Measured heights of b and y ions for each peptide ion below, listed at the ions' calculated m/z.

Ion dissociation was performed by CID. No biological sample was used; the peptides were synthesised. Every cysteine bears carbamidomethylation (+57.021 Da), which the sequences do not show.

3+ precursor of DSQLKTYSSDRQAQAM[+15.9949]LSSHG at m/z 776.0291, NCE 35
300.130 54 y(3)
324.145 8 y(6)(2+)
331.125 131 b(3)
337.179 7 b(6)(2+)
387.162 82 y(4)
418.711 11 b(7)(2+)
423.692 10 y(8)(2+)
444.209 172 b(4)
459.211 13 y(9)(2+)
462.227 16 b(8)(2+)
500.246 79 y(5)
523.240 19 y(10)(2+)
563.257 25 b(10)(2+)
572.304 60 b(5)
601.291 208 y(11)(2+)
641.307 86 b(11)(2+)
647.282 81 y(6)
658.804 58 y(12)(2+)
673.352 201 b(6)
705.336 106 b(12)(2+)
718.319 307 y(7)
740.855 144 b(13)(2+)
745.836 358 y(14)(2+)
804.884 100 b(14)(2+)
827.368 370 y(15)(2+)
836.415 93 b(7)
840.403 147 b(15)(2+)
846.377 481 y(8)
877.892 1000 y(16)(2+)
913.921 68 b(16)(2+)
917.415 52 y(9)
923.447 36 b(8)
941.939 678 y(17)(2+)
970.463 109 b(17)(2+)
998.481 309 y(18)(2+)
1010.479 21 b(9)
1013.979 128 b(18)(2+)
1045.473 25 y(10)
1057.495 179 b(19)(2+)
1062.511 26 y(19)(2+)
1125.506 73 b(10)
1201.574 23 y(11)
1281.607 8 b(11)
1316.601 35 y(12)
1403.633 3 y(13)
1409.666 4 b(12)
1480.703 9 b(13)
1490.665 2 y(14)
1608.761 8 b(14)
1679.798 1 b(15)

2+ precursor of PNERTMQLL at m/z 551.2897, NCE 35
212.103 47 b(2)
245.186 143 y(2)
249.127 2 b(4)(2+)
299.651 9 b(5)(2+)
341.146 60 b(3)
365.171 34 b(6)(2+)
373.245 81 y(3)
381.221 15 y(6)(2+)
429.200 759 b(7)(2+)
445.742 10 y(7)(2+)
485.742 1000 b(8)(2+)
497.247 100 b(4)
502.763 4 y(8)(2+)
504.285 16 y(4)
598.294 46 b(5)
605.333 10 y(5)
729.335 175 b(6)
761.434 69 y(6)
857.393 485 b(7)
890.476 72 y(7)
970.477 72 b(8)
1004.519 45 y(8)

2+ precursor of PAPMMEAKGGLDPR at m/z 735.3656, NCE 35
266.150 2 b(3)
272.172 562 y(2)
387.199 4 y(3)
397.190 6 b(4)
407.233 1 y(8)(2+)
428.706 2 b(8)(2+)
457.217 2 b(9)(2+)
471.754 3 y(9)(2+)
485.728 2 b(10)(2+)
500.283 10 y(4)
537.274 11 y(10)(2+)
542.270 4 b(11)(2+)
557.304 10 y(5)
614.326 50 y(6)
648.310 5 b(13)(2+)
651.321 101 y(12)(2+)
657.273 31 b(6)
686.839 18 y(13)(2+)
728.311 15 b(7)
742.421 7 y(7)
813.458 20 y(8)
856.406 45 b(8)
913.427 12 b(9)
942.500 15 y(9)
970.448 6 b(10)
1073.541 5 y(10)
1083.533 18 b(11)
1198.559 1000 b(12)
1204.581 2 y(11)
1295.612 9 b(13)
1301.634 6 y(12)
1372.671 1 y(13)

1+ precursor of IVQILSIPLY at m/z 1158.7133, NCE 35
341.218 34 b(3)
392.218 10 y(3)
454.302 88 b(4)
505.302 25 y(4)
567.386 199 b(5)
592.334 4 y(5)
654.419 186 b(6)
705.418 13 y(6)
767.503 1000 b(7)
818.502 9 y(7)
864.555 66 b(8)
946.561 16 y(8)
977.639 242 b(9)
1045.629 7 y(9)

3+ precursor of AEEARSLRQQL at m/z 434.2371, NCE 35
132.102 7 y(1)
201.087 125 b(2)
260.160 1 y(2)
272.664 1 y(4)(2+)
279.138 5 b(5)(2+)
322.654 1 b(6)(2+)
329.206 1 y(5)(2+)
330.130 10 b(3)
372.722 1 y(6)(2+)
379.196 8 b(7)(2+)
388.219 1 y(3)
401.167 3 b(4)
450.772 8 y(7)(2+)
457.246 9 b(8)(2+)
486.291 80 y(8)(2+)
521.275 14 b(9)(2+)
544.320 15 y(4)
550.812 1000 y(9)(2+)
557.268 2 b(5)
585.305 160 b(10)(2+)
615.333 98 y(10)(2+)
644.300 1 b(6)
657.404 1 y(5)
744.436 3 y(6)
757.384 1 b(7)
913.485 1 b(8)

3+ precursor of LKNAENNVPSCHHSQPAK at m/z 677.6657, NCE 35
214.137 2 b(4)(2+)
218.150 3 y(2)
222.134 1 y(4)(2+)
242.186 56 b(2)
278.658 2 b(5)(2+)
315.203 73 y(3)
356.229 20 b(3)
392.701 10 b(7)(2+)
402.709 18 y(7)(2+)
427.266 12 b(4)
442.235 7 b(8)(2+)
443.261 19 y(4)
482.725 16 y(8)(2+)
530.293 49 y(5)
534.278 3 b(10)(2+)
556.309 53 b(5)
574.767 176 y(10)(2+)
614.293 10 b(11)(2+)
624.301 72 y(11)(2+)
667.352 62 y(6)
670.352 15 b(6)
681.323 4 y(12)(2+)
682.822 3 b(12)(2+)
738.344 146 y(13)(2+)
751.352 47 b(13)(2+)
784.395 28 b(7)
794.868 50 b(14)(2+)
802.865 103 y(14)(2+)
804.411 58 y(7)
883.463 87 b(8)
895.405 1000 y(16)(2+)
907.424 17 b(16)(2+)
959.453 7 y(17)(2+)
964.442 25 y(8)
980.516 4 b(9)
1051.474 13 y(9)
1067.548 7 b(10)
1148.527 197 y(10)
1227.579 8 b(11)
1247.595 3 y(11)
1361.638 8 y(12)
1364.638 7 b(12)
1475.681 9 y(13)

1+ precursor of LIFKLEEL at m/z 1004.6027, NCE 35
374.244 74 b(3)
502.339 107 b(4)
503.271 74 y(4)
615.423 247 b(5)
631.366 112 y(5)
744.465 411 b(6)
778.435 246 y(6)
873.508 1000 b(7)
891.519 64 y(7)

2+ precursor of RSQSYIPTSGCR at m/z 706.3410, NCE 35
244.140 27 b(2)
335.150 16 y(2)
339.155 12 y(6)(2+)
368.193 4 b(6)(2+)
372.199 25 b(3)
392.171 39 y(3)
459.231 52 b(4)
467.243 19 b(8)(2+)
477.229 13 y(8)(2+)
479.203 45 y(4)
510.759 1 b(9)(2+)
539.270 4 b(10)(2+)
580.251 47 y(5)
619.285 20 b(11)(2+)
622.294 333 b(5)
628.290 9 y(11)(2+)
677.304 649 y(6)
735.378 1000 b(6)
790.388 143 y(7)
832.431 24 b(7)
933.479 139 b(8)
953.451 133 y(8)
1020.511 83 b(9)
1040.483 125 y(9)
1077.532 87 b(10)
1168.542 114 y(10)
1237.563 195 b(11)
1255.574 365 y(11)

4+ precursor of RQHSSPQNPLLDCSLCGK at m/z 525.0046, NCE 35
170.424 4 b(4)(3+)
182.586 2 y(3)(2+)
199.435 22 b(5)(3+)
204.134 53 y(2)
239.128 22 y(4)(2+)
255.133 3 b(4)(2+)
274.472 15 b(7)(3+)
282.644 17 y(5)(2+)
285.167 13 b(2)
312.486 53 b(8)(3+)
344.837 489 b(9)(3+)
347.175 22 b(6)(2+)
362.659 58 y(6)(2+)
364.165 142 y(3)
382.532 512 b(10)(3+)
411.204 80 b(7)(2+)
420.173 660 y(7)(2+)
420.227 660 b(11)(3+)
422.226 37 b(3)
458.569 208 b(12)(3+)
468.226 789 b(8)(2+)
476.715 248 y(8)(2+)
477.249 236 y(4)
509.258 167 b(4)
511.912 214 b(13)(3+)
516.752 446 b(9)(2+)
533.257 13 y(9)(2+)
540.923 56 b(14)(3+)
564.281 219 y(5)
573.294 1000 b(10)(2+)
581.783 69 y(10)(2+)
596.290 115 b(5)
604.950 45 y(16)(3+)
629.836 376 b(11)(2+)
631.961 243 b(16)(3+)
638.805 107 y(11)(2+)
647.637 60 y(17)(3+)
687.350 161 b(12)(2+)
702.834 79 y(12)(2+)
724.312 563 y(6)
751.361 32 y(13)(2+)
767.365 51 b(13)(2+)
810.881 38 b(14)(2+)
821.401 62 b(7)
839.339 317 y(7)
867.423 19 b(15)(2+)
906.922 4 y(16)(2+)
935.444 39 b(8)
947.438 2 b(16)(2+)
952.423 302 y(8)
975.949 1 b(17)(2+)
1145.581 2 b(10)
1162.559 4 y(10)